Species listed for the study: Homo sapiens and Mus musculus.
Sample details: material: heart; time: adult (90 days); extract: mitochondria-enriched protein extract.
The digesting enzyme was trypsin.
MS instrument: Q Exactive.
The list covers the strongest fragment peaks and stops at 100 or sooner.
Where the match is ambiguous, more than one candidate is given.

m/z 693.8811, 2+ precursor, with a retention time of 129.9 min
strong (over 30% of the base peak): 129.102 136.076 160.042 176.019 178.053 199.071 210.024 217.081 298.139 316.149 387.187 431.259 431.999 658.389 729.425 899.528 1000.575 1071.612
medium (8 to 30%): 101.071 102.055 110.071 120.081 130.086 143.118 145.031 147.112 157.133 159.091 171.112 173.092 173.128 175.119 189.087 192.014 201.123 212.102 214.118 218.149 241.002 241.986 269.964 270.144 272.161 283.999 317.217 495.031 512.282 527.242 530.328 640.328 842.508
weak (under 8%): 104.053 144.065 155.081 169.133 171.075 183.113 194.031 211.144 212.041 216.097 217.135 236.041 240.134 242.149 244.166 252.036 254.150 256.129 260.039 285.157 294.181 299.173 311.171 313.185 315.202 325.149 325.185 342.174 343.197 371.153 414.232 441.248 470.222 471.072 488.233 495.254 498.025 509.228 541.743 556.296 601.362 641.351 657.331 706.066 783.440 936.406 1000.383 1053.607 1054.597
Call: DTVATGLAGAVNVAK [firm, 99%]
Modified residues: none
Theoretical neutral mass: 1385.7514 Da
Precursor error: -2.7 ppm
Explained intensity: 56%
Measured neutral mass: 1385.748 Da
Residues the ladder does not order: D1-T2
Identified fragments: 129.102 = y1-H2O, 130.086 = y1-NH3, 143.118 = VA-CO internal, 147.112 = y1, 155.081 = AT-H2O internal, 171.112 = VA internal, 173.092 = AT internal, 189.087 = a2, 199.071 = b2-H2O, 201.123 = y2-NH3, 214.118 = VN internal, 217.081 = b2, 218.149 = y2, 242.149 = GLA internal, 254.150 = TVA-H2O internal, 272.161 = TVA internal, 298.139 = b3-H2O, 313.185 = VNV internal, 316.149 = b3, 317.217 = y3, 342.174 = GAVN internal, 343.197 = ATGL internal, 387.187 = b4, 414.232 = y4-NH3, 431.259 = y4, 470.222 = b5-H2O, 488.233 = b5, 527.242 = b6-H2O, 530.328 = y5, 601.362 = y6, 640.328 = b7-H2O, 658.389 = y7, 729.425 = y8, 842.508 = y9, 899.528 = y10, 1000.575 = y11, 1053.607 = y12-H2O, 1071.612 = y12